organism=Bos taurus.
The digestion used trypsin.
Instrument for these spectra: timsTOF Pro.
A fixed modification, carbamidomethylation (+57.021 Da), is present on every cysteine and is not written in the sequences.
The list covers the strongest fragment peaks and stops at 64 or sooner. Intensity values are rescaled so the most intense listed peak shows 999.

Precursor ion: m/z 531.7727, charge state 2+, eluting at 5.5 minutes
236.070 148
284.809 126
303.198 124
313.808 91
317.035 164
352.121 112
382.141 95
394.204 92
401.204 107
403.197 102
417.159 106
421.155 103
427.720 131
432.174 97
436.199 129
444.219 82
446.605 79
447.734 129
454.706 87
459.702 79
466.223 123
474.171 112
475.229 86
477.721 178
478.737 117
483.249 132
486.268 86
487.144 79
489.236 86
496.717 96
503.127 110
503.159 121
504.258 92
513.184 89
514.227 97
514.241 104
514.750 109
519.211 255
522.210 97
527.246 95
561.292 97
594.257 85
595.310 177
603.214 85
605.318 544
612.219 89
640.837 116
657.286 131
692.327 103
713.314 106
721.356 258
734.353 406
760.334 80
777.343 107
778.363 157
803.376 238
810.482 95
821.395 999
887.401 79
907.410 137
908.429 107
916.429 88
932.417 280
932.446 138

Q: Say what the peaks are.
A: y3 at 303.198, y9-H2O^2+ at 466.223, y9^2+ at 475.229, b5-H2O at 527.246, y6 at 605.318, y7 at 734.353, b7 at 760.334, y8-H2O at 803.376, y8 at 821.395, b9 at 916.429, y9-NH3 at 932.417

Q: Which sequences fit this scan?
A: LQSESTNVGK
Probability: 98%

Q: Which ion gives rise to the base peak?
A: What appears at m/z 821.395 is y8, namely the last 8 residues (SESTNVGK), charge 1+.